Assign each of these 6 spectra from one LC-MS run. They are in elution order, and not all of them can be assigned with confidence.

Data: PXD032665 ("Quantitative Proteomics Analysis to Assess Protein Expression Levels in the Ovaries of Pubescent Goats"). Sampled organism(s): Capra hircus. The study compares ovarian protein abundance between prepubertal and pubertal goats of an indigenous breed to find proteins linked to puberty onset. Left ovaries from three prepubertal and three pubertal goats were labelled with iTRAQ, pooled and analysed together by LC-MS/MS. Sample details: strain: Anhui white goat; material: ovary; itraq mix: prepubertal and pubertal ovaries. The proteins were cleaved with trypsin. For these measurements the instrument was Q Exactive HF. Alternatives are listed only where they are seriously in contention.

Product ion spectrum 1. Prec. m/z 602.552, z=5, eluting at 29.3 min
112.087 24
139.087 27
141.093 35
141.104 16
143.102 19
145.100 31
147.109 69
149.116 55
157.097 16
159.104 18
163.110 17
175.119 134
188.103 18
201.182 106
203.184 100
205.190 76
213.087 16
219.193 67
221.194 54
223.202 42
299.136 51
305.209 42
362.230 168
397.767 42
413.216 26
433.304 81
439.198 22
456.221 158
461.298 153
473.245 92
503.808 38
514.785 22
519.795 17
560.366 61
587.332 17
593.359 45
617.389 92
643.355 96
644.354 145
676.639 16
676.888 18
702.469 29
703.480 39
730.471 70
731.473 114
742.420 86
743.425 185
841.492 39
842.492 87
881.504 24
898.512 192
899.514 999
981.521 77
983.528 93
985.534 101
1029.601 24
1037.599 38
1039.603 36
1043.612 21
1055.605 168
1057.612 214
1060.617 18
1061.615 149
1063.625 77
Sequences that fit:
#1 (+304.21)-GK(+304.21)PDVVVK(+304.21)EDEEYK(+304.21)R isolated at M+1 - about even
Peak annotations:
112.087,imm R-NH3
175.119,y1
305.209,tag ion
362.230,b1
397.767,b2(2+)
503.808,b4(2+)
514.785,y5(2+)
881.504,y4-H2O
899.514,y4

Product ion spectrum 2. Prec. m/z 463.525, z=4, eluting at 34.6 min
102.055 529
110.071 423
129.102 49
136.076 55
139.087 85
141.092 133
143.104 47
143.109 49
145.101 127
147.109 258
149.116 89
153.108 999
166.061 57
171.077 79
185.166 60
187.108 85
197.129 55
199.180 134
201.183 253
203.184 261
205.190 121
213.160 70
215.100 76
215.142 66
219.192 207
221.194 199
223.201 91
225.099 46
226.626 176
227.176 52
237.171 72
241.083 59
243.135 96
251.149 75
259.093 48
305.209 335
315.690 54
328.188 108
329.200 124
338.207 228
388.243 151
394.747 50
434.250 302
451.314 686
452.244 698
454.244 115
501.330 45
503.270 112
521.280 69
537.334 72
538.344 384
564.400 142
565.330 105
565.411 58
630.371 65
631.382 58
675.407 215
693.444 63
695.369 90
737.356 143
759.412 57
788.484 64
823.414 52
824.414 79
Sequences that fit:
#1 (+304.21)-ESTDVIIIHSK(+304.21) isolated at M+1 - almost certain
Modifications: an iTRAQ 8-plex tag on the N-terminus and an iTRAQ 8-plex tag on K11; Molecular formula: C68[13C]14H140N20[15N]2O25; Theoretical neutral mass: 1849.0770 Da; Matched intensity: 37%; Bond coverage: 7 of 10
Peak annotations:
102.055,imm E
110.071,imm H
305.209,tag ion
329.200,y3-H2O(2+)
338.207,y3(2+)
394.747,y4(2+)
434.250,b1
451.314,y1
503.270,b2-H2O
521.280,b2
538.344,y2
675.407,y3
737.356,b4
788.484,y4

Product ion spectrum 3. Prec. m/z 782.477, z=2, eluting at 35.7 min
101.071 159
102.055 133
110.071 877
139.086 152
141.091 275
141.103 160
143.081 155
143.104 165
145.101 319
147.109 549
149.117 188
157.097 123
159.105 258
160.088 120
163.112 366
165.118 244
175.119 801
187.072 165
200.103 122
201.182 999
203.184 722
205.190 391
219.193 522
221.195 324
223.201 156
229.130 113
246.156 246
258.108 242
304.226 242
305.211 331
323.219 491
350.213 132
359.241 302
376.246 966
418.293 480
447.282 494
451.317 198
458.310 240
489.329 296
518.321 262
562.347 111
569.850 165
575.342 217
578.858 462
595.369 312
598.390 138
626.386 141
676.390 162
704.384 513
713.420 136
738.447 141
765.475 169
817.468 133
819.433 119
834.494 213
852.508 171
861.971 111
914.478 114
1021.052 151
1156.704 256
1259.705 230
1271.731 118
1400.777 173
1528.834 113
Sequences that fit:
#1 (+304.21)-LAHSIC(+71.04)LK(+304.21) - about even
Peak annotations:
110.071,imm H
305.211,tag ion
418.293,b1
451.317,y1
489.329,b2
598.390,a3
626.386,b3
713.420,b4
738.447,y3
834.494,y4-NH3

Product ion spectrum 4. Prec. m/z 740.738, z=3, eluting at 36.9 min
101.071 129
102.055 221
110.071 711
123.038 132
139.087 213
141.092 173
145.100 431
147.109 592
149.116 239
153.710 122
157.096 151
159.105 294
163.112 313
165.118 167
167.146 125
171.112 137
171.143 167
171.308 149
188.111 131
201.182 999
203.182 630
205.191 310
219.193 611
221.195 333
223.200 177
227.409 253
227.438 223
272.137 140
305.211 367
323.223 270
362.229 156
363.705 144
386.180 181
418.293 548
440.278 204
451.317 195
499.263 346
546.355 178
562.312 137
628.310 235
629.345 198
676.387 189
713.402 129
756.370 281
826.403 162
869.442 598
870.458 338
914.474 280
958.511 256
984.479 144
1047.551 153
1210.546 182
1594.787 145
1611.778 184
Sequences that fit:
#1 (+304.21)-LQEK(+304.21)EDLQELND(-18.01)R - highly likely
Modifications: an iTRAQ 8-plex tag on the N-terminus, an iTRAQ 8-plex tag on K4 and dehydration on D12; Molecular formula: C81[13C]14H158N26[15N]2O32; Theoretical neutral mass: 2219.2007 Da; Matched intensity: 25%; Bond coverage: 9 of 12
Peak annotations:
101.071,imm Q
102.055,imm E
272.137,y2
305.211,tag ion
386.180,y3
418.293,b1
499.263,y4
546.355,b2
628.310,y5
676.387,b6(2+)
756.370,y6
869.442,y7
984.479,y8

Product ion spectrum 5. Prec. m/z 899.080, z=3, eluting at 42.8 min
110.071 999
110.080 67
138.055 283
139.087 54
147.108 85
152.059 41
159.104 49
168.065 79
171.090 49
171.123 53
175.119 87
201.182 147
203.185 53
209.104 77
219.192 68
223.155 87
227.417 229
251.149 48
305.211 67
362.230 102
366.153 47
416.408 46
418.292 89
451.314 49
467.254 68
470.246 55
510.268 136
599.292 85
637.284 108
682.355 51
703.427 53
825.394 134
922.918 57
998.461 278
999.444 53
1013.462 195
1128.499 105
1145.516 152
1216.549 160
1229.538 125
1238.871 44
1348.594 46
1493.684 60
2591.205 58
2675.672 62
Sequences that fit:
#1 (+304.21)-GC(+57.02)DFDVFAHITN(+0.98)STPEEHTGR - highly likely
Modifications: an iTRAQ 8-plex tag on the N-terminus, carbamidomethylation on C2 and deamidation on N12; Molecular formula: C108[13C]7H171N32[15N]O40S; Theoretical neutral mass: 2694.2287 Da; Matched intensity: 57%; Bond coverage: 12 of 20
Peak annotations:
110.071,imm H
175.119,y1
209.104,internal AH
223.155,internal HI-CO
251.149,internal HI
305.211,tag ion
362.230,b1
470.246,y4
599.292,y5
637.284,b3
825.394,y7
998.461,b6
1013.462,y9
1128.499,y10
1145.516,b7
1216.549,b8
1229.538,y11

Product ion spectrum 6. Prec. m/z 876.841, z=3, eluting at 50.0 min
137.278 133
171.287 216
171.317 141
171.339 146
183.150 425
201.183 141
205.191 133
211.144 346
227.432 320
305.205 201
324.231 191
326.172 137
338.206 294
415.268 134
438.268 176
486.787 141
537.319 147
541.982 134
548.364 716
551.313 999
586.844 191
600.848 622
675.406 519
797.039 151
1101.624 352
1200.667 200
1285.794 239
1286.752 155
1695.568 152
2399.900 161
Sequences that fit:
#1 (+304.21)-RVN(+0.98)SLPEVLPILNSNEPK(+304.21) - highly likely
Modifications: an iTRAQ 8-plex tag on the N-terminus, deamidation on N3 and an iTRAQ 8-plex tag on K18; Molecular formula: C103[13C]14H198N30[15N]2O35; Theoretical neutral mass: 2627.5108 Da; Matched intensity: 61%; Bond coverage: 6 of 17
Peak annotations:
183.150,internal LP-CO
211.144,internal LP
326.172,internal PEV
338.206,b3(2+)
438.268,b5(2+)
486.787,b6(2+)
548.364,y2
551.313,b7(2+)
600.848,b8(2+)
675.406,b3
1101.624,b7
1200.667,b8